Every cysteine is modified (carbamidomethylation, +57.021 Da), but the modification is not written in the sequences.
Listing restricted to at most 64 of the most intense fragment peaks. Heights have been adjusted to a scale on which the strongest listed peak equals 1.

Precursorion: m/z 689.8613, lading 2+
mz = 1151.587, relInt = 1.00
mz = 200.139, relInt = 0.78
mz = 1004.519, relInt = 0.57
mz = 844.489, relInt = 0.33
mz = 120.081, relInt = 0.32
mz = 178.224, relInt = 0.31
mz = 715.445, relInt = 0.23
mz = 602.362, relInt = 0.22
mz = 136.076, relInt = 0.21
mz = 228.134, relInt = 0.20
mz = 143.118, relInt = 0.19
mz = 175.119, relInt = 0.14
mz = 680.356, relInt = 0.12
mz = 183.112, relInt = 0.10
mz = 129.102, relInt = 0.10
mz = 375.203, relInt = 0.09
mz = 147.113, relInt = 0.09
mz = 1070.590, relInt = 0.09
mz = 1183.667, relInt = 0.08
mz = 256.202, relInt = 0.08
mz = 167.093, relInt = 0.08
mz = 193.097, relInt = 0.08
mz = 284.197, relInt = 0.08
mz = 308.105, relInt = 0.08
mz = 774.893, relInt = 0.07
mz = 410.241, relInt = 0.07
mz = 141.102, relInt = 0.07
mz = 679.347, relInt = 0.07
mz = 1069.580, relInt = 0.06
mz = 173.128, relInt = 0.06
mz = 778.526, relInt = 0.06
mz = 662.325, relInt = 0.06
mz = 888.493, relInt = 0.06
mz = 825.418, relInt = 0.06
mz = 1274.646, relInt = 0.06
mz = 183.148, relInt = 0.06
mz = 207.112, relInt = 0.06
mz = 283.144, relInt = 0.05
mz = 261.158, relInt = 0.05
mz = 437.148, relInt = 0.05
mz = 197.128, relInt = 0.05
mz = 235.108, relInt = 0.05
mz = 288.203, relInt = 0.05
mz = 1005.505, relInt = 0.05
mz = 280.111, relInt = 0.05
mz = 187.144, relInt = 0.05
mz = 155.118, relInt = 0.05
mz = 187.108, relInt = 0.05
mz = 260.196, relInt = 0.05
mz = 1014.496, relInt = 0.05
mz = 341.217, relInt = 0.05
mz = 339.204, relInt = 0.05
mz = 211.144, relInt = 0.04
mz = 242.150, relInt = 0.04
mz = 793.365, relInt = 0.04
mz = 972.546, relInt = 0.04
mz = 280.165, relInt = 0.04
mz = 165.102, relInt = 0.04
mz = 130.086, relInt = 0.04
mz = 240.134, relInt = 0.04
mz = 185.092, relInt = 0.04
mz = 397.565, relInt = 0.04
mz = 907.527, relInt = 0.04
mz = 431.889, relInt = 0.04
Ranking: {"NIFCEISNIIR": "99%"}
Modified residues: only the fixed ones
Chemical formula: C60H99N17O18S
Theoretical neutral mass: 1377.7075 Da
Mass error: +0.4 ppm
Backbone bonds with an ion: 7 of 10
Order taken from the database: N1-I2, S7-I9
Explained peaks: 120.081: imm F; 175.119: y1; 200.139: a2; 228.134: b2; 261.158: IF internal; 280.111: FC-28 internal; 288.203: y2; 308.105: FC internal; 341.217: NII internal; 375.203: b3; 437.148: FCE internal; 602.362: y5; 715.445: y6; 844.489: y7; 1004.519: y8; 1151.587: y9

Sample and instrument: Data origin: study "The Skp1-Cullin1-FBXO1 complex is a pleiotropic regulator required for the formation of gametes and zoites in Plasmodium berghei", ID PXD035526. The sample analysed here came from Plasmodium berghei anka. Sample details: strain: ANKA; extract: anti-HA co-immunoprecipitation.